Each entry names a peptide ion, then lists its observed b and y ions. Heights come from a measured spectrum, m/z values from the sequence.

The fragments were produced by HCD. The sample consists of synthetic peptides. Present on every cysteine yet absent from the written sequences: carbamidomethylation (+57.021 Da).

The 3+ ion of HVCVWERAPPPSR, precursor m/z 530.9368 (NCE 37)
- 175.119 (22) y1
- 228.632 (1) y4++
- 237.135 (24) b2
- 262.151 (1) y2
- 277.158 (3) y5++
- 341.660 (1) b5++
- 359.204 (3) y3
- 390.727 (10) y7++
- 397.165 (2) b3
- 455.249 (1) y8++
- 456.257 (9) y4
- 484.232 (6) b7++
- 496.234 (3) b4
- 519.751 (8) b8++
- 548.288 (6) y9++
- 553.309 (24) y5
- 568.277 (3) b9++
- 597.823 (7) y10++
- 624.346 (12) y6
- 677.838 (100) y11++
- 682.313 (1) b5
- 727.372 (69) y12++

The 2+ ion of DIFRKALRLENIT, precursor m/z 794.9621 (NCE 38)
- 120.066 (6) y1
- 229.118 (33) b2
- 233.150 (6) y2
- 376.187 (6) b3
- 500.806 (27) b8++
- 532.288 (19) b4
- 557.348 (4) b9++
- 607.372 (13) y10++
- 621.870 (46) b10++
- 660.383 (10) b5
- 678.891 (50) b11++
- 680.907 (12) y11++
- 731.420 (8) b6
- 735.433 (12) b12++
- 737.449 (100) y12++
- 745.420 (8) y6
- 844.504 (10) b7
- 858.504 (10) y7
- 929.541 (25) y8
- 1057.636 (33) y9

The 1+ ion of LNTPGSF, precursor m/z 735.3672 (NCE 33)
- 166.086 (3) y1
- 228.134 (11) b2
- 253.118 (13) y2
- 310.140 (6) y3
- 329.182 (6) b3
- 407.193 (100) y4
- 508.240 (21) y5

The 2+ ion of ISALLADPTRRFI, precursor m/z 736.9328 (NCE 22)
- 272.160 (4) b3
- 385.245 (9) b4
- 395.240 (100) y6++
- 435.271 (2) y3
- 452.754 (3) y7++
- 498.329 (5) b5
- 569.366 (4) b6
- 597.851 (11) b11++
- 636.875 (3) y11++
- 680.391 (60) y12++
- 684.393 (46) b7
- 789.473 (68) y6
- 904.500 (2) y7

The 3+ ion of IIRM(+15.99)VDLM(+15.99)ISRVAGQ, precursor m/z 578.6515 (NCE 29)
- 147.076 (29) y1
- 204.098 (34) y2
- 227.175 (8) b2
- 265.656 (1) y5++
- 275.135 (7) y3
- 315.194 (2) b5++
- 365.714 (5) y7++
- 372.707 (40) b6++
- 374.203 (3) y4
- 383.277 (3) b3
- 429.249 (17) b7++
- 439.232 (7) y8++
- 495.774 (5) y9++
- 502.767 (19) b8++
- 530.312 (23) b4
- 559.309 (1) b9++
- 602.825 (1) b10++
- 617.337 (90) y6
- 629.380 (7) b5
- 680.876 (13) b11++
- 730.421 (100) y7
- 744.407 (65) b6
- 754.390 (18) y13++
- 765.928 (31) b13++
- 794.439 (26) b14++
- 810.932 (6) y14++
- 857.491 (35) b7
- 877.456 (17) y8
- 990.540 (3) y9
- 1004.527 (15) b8
- 1105.567 (1) y10

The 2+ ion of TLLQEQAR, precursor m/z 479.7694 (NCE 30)
- 175.119 (5) y1
- 215.139 (46) b2
- 246.156 (3) y2
- 316.162 (2) y5++
- 328.223 (3) b3
- 372.704 (7) y6++
- 374.215 (10) y3
- 429.246 (1) y7++
- 503.257 (31) y4
- 631.316 (58) y5
- 744.400 (100) y6
- 857.484 (3) y7

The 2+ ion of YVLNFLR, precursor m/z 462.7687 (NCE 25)
- 175.119 (2) y1
- 263.139 (31) b2
- 288.203 (2) y2
- 331.703 (3) y5++
- 376.223 (2) b3
- 435.271 (5) y3
- 549.314 (18) y4
- 662.398 (100) y5
- 761.467 (9) y6

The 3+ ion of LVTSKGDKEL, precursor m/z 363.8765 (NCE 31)
- 132.102 (39) y1
- 213.160 (27) b2
- 261.145 (5) y2
- 345.195 (37) y6++
- 388.711 (53) y7++
- 389.239 (11) y3
- 439.235 (100) y8++
- 479.764 (12) b9++
- 488.769 (28) y9++
- 504.266 (6) y4
- 561.288 (59) y5
- 689.383 (46) y6
- 776.415 (44) y7
- 877.463 (17) y8

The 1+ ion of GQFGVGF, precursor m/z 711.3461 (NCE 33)
- 166.086 (10) y1
- 186.087 (100) b2
- 223.108 (54) y2
- 322.176 (16) y3
- 333.156 (26) b3
- 379.198 (8) y4
- 390.177 (49) b4
- 489.246 (25) b5
- 526.266 (24) y5
- 546.267 (8) b6

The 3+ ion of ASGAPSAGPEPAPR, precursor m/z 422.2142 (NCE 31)
- 159.076 (9) b2
- 175.119 (6) y1
- 216.098 (7) b3
- 220.634 (12) y4++
- 272.172 (11) y2
- 287.135 (5) b4
- 333.682 (6) y6++
- 343.209 (6) y3
- 362.193 (2) y7++
- 384.188 (2) b5
- 440.262 (100) y4
- 489.754 (2) y10++
- 542.257 (1) b7
- 569.304 (6) y5
- 599.278 (7) b8
- 666.357 (5) y6
- 723.378 (6) y7
- 881.448 (2) y9
- 978.500 (2) y10

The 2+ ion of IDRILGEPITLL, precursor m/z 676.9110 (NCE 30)
- 132.102 (20) y1
- 229.118 (3) b2
- 245.186 (35) y2
- 346.234 (10) y3
- 385.219 (4) b3
- 399.229 (5) b7++
- 447.756 (46) b8++
- 498.303 (5) b4
- 504.298 (7) b9++
- 554.822 (27) b10++
- 556.370 (13) y5
- 611.388 (23) b5
- 668.409 (7) b6
- 797.452 (100) b7
- 894.504 (5) b8
- 1007.588 (45) b9
- 1108.636 (41) b10
- 1221.720 (8) b11

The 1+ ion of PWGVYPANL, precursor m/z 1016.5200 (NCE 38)
- 132.102 (1) y1
- 246.145 (11) y2
- 284.139 (40) b2
- 317.182 (3) y3
- 341.161 (100) b3
- 414.235 (16) y4
- 440.229 (21) b4
- 577.298 (4) y5
- 603.293 (3) b5

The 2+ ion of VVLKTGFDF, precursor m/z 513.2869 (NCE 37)
- 166.086 (69) y1
- 199.144 (74) b2
- 281.113 (41) y2
- 312.228 (5) b3
- 428.182 (9) y3
- 440.323 (3) b4
- 485.203 (2) y4
- 541.371 (6) b5
- 586.251 (34) y5
- 598.392 (4) b6
- 714.346 (60) y6
- 827.430 (100) y7
- 860.488 (7) b8
- 926.498 (18) y8

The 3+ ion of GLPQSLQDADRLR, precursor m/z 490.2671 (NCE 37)
- 171.113 (8) b2
- 175.119 (20) y1
- 222.656 (14) y3++
- 288.203 (10) y2
- 315.688 (44) y5++
- 373.201 (5) y6++
- 437.230 (9) y7++
- 444.304 (20) y3
- 493.773 (14) y8++
- 537.289 (100) y9++
- 601.318 (61) y10++
- 630.368 (7) y5
- 649.844 (54) y11++
- 745.395 (3) y6
- 873.454 (2) y7
- 1073.570 (2) y9